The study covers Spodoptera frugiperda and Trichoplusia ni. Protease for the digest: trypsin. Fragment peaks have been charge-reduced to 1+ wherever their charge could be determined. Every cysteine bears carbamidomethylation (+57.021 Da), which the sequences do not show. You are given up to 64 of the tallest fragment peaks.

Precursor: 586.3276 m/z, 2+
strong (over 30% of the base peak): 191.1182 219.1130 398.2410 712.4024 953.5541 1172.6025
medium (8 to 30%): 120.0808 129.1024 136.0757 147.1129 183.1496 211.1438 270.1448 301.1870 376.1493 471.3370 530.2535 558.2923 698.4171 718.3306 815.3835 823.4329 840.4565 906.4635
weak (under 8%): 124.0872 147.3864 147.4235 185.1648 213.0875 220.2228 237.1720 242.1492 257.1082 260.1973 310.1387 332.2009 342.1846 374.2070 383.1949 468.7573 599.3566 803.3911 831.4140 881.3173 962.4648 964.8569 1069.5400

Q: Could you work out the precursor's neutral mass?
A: 1170.641 Da, i.e. (m/z − 1.00728) × 2.

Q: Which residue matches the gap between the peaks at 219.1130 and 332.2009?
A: Gap: 113.0879 | Match: leucine or isoleucine (L/I) | Residue mass: 113.0841

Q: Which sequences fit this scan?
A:
1. AFLQSNLPPGK | secure

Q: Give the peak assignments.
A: immonium F at 120.08, y1-H2O at 129.10, y1 at 147.11, internal LP-CO at 183.15, a2 at 191.12, internal LP at 211.14, b2 at 219.11, internal LQ at 242.15, y3 at 301.19, b3 at 332.20, y4 at 398.24, y9-NH3++ at 468.76, b5-NH3 at 530.25, y7 at 712.40, y8-NH3 at 823.43, y8 at 840.46, y9 at 953.55

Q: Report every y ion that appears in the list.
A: y1, y3, y4, y7, y8 and y9.

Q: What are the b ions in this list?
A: b2 and b3.